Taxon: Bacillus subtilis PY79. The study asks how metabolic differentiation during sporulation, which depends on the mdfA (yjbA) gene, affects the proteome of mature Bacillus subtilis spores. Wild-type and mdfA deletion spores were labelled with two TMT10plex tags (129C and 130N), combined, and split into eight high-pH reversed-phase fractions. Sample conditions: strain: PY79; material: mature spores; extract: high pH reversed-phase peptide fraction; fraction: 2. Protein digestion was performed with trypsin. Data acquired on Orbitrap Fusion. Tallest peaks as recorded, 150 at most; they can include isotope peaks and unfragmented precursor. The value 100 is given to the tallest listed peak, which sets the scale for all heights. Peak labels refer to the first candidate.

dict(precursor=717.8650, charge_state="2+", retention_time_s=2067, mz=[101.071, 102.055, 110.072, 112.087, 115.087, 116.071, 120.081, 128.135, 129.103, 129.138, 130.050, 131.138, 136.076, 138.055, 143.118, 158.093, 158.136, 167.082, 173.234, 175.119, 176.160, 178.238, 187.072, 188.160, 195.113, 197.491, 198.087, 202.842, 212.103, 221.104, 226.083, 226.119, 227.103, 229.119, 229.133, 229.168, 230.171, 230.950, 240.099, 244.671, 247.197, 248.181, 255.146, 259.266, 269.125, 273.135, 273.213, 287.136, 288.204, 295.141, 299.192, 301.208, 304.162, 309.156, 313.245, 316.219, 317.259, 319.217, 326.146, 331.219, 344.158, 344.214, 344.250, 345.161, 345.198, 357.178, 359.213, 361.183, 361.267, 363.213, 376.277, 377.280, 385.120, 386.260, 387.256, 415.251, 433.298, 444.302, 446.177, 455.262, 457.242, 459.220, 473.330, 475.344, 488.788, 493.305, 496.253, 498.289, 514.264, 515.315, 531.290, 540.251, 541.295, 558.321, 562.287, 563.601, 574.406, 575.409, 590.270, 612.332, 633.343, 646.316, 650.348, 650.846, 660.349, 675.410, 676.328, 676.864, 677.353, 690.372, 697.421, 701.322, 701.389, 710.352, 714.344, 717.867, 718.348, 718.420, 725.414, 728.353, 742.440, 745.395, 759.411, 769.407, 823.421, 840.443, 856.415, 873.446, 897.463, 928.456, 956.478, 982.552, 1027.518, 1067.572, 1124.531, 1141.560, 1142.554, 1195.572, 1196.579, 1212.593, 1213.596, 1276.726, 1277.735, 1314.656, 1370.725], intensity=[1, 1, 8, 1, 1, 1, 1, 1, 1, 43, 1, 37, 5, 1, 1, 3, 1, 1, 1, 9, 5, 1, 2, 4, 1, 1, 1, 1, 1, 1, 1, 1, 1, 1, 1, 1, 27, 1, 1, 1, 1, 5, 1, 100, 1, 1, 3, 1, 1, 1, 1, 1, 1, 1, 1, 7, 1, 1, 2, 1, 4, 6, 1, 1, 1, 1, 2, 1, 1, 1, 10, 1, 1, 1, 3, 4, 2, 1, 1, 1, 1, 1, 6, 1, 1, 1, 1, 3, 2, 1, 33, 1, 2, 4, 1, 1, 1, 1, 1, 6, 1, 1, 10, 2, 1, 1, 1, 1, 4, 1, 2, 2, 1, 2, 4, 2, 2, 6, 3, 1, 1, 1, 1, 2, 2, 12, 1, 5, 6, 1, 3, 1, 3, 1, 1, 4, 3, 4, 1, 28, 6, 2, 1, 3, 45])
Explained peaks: y1 = 175.119 | y2 = 304.162 | y3 = 361.183 | y5 = 531.290 | y6 = 646.316 | y8 = 873.446 | b1 = 344.214 | b2 = 415.251 | b3 = 562.287 | b4 = 676.328 | y1-NH3 = 158.093 | y2-NH3 = 287.136 | y3-NH3 = 344.158 | y4-NH3 = 457.242 | y5-NH3 = 514.264 | y8-NH3 = 856.415 | y9-CH4SO = 956.478 | y10-CH4SO = 1027.518 | b3-CH4SO = 498.289 | b4-CH4SO = 612.332 | b5-CH4SO = 725.414 | b6-CH4SO = 840.443 | b7-CH4SO = 897.463 | b9-CH4SO = 1067.572 | a1 = 316.219 | a2 = 387.256 | prec^2 = 717.867 | imm. E = 102.055 | imm. R-NH3 = 112.087 | tag ion = 230.171 | tag reporter = 128.135 | tag reporter = 129.138 | tag reporter = 131.138 | y3-NH3 13C = 345.161
Assignment: (tmt)-NAM(ox)NIDGLGER, confident
Chemical formula: C55[13C]4H100N17[15N]O21S; Monoisotopic mass: 1433.7136 Da; Precursor mass error: +1.3 ppm; Bonds covered: 9 of 10; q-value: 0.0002; Protein match: DNA ligase (ligA, O31498); Precursor neutral mass: 1433.715 Da; Residues the ladder does not order: G7-L8